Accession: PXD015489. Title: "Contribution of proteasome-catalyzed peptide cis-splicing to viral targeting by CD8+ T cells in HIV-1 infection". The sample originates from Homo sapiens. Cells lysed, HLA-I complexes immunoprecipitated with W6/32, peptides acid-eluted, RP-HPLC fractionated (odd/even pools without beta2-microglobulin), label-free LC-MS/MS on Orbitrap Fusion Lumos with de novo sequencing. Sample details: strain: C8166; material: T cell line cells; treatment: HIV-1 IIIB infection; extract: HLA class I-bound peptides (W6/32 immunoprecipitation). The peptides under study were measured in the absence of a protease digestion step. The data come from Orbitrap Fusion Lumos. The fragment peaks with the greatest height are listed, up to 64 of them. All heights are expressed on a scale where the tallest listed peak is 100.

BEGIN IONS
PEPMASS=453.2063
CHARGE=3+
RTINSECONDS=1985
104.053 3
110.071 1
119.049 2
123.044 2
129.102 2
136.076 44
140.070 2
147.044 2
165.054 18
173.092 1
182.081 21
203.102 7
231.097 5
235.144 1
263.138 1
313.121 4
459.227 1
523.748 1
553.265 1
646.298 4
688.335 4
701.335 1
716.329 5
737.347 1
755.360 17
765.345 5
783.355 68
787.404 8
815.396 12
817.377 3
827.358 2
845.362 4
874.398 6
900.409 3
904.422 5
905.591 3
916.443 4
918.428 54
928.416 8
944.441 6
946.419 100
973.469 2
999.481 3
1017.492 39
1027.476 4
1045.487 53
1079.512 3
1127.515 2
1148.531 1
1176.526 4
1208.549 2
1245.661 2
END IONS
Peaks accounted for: 182.08 is y1, 313.12 is y2, 1127.52 is y8, 231.10 is b2, 646.30 is b5, 783.36 is b6, 946.42 is b7, 1045.49 is b8, 1176.53 is b9, 765.35 is b6-H2O, 928.42 is b7-H2O, 1027.48 is b8-H2O, 203.10 is a2, 755.36 is a6, 918.43 is a7, 1017.49 is a8, 1148.53 is a9, 235.14 is internal YV-CO, 263.14 is internal YV, 553.27 is internal MQRH, 104.05 is immonium M, 110.07 is immonium H, 136.08 is immonium Y
Putative peptide: TEMQRHYVMY
ID confidence: 98%
Mass error: +1.2 ppm
Intensity explained: 81%
Order taken from the database: T1-E2, M3-R5